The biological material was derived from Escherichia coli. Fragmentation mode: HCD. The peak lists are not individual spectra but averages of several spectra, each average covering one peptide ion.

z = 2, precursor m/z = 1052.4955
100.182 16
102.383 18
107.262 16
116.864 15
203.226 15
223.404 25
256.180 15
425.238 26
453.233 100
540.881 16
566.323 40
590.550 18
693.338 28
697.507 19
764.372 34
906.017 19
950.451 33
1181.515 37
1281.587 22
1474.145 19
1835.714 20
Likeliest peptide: Q[Gln->pyro-Glu]DILLEEVC[Carbamidomethyl]AWATC[Carbamidomethyl]VTGR (confidence 0.90)
Calculated mass: 2102.9765 Da; Explained intensity: 54%; Cleavages seen: 6 of 17; Protein match: Probable hypoxanthine oxidase XdhD (xdhD, Q46814); Protein positions: 449-466; Organism: Escherichia coli
Peak annotations: y6 at 693.338, y7 at 764.372, y8 at 950.451, y10 at 1181.515, b4 at 453.233, b5 at 566.323, a4 at 425.238